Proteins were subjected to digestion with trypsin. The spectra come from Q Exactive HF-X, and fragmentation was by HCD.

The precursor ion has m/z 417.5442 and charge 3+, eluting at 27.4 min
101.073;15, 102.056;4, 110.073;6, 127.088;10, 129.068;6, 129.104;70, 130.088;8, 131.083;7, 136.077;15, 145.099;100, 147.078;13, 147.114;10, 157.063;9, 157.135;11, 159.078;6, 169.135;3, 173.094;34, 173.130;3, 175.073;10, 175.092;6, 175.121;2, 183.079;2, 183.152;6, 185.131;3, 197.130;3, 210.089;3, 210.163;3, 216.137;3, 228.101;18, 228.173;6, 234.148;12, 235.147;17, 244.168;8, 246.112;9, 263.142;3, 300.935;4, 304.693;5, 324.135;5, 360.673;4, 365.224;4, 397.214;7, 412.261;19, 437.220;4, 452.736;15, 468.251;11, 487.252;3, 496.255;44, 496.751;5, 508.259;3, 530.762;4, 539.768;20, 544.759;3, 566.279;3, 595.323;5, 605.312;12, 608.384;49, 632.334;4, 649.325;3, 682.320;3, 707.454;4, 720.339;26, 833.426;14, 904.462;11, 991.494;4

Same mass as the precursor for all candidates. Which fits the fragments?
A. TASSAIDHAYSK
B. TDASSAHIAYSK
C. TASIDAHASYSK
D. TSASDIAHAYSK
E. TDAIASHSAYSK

A
Matched b and y fragment ions: 14 for A, 4 for B, 7 for C, 9 for D and 4 for E.

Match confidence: 0.99
Fragment assignments:
| m/z | ion |
|---|---|
| 145.099 | a2 |
| 129.104 | y1-H2O |
| 496.255 | y9²⁺ |
| 173.094 | b2 |
| 720.339 | y6 |
| 539.768 | y10²⁺ |
| 228.101 | internal-ASS-H2O |
| 136.077 | immonium Y |
| 452.736 | y8²⁺ |
| 833.426 | y7 |
| 147.078 | internal-SS-CO |
| 605.312 | y5 |
| 234.148 | y2 |
| 468.251 | y4 |
| 157.135 | internal-AI-CO |
| 904.462 | y8 |
| 147.114 | y1 |
| 175.073 | internal-SS |
| 246.112 | internal-ASS |
| 157.063 | internal-SS-H2O |
| 130.088 | y1-NH3 |
| 397.214 | y3 |
| 131.083 | internal-AS-CO |
| 159.078 | internal-AS |
| 110.073 | immonium H |
| 324.135 | internal-DHA |
| 360.673 | y6²⁺ |
| 437.220 | internal-AIDH |
| 530.762 | y10-H2O²⁺ |
| 991.494 | y9 |
| 185.131 | internal-AI |
| 216.137 | y2-H2O |
| 566.279 | y11-H2O²⁺ |